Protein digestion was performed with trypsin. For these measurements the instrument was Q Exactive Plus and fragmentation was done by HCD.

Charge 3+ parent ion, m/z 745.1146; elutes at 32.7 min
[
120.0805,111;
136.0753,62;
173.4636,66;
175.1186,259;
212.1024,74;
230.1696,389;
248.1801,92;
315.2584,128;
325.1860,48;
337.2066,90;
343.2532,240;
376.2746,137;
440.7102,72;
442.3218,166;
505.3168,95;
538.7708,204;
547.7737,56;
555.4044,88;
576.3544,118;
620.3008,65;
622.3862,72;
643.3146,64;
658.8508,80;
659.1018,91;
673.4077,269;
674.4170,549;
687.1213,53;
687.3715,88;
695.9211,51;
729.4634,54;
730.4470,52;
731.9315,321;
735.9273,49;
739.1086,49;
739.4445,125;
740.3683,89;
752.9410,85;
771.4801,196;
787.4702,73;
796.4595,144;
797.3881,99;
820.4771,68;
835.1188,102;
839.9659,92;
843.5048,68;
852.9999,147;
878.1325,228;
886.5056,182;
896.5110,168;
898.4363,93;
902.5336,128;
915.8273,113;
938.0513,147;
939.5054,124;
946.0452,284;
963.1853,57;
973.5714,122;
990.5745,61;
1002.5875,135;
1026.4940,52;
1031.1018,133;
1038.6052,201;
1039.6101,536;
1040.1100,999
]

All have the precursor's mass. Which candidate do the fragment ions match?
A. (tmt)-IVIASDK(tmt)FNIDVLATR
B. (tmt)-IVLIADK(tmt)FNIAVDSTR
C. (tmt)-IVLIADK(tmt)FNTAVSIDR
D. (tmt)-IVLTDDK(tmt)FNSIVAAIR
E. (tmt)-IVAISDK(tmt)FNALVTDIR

Final answer: D, (tmt)-IVLTDDK(tmt)FNSIVAAIR. b and y ions matched to peaks: 8 for A, 7 for B, 7 for C, 22 for D and 7 for E.

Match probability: 99%
Peak labels:
175.1186  y1
729.4634  y7
843.5048  y8
990.5745  y9
674.4170  y10²⁺
731.9315  y11²⁺
839.9659  y13²⁺
896.5110  y14²⁺
946.0452  y15²⁺
343.2532  b1
442.3218  b2
555.4044  b3
771.4801  b5
886.5056  b6
622.3862  b7²⁺
695.9211  b8²⁺
752.9410  b9²⁺
796.4595  b10²⁺
852.9999  b11²⁺
902.5336  b12²⁺
938.0513  b13²⁺
973.5714  b14²⁺
315.2584  a1
739.1086  p-H2O³⁺
739.4445  p-NH3³⁺
120.0805  immonium F
230.1696  cleaved tag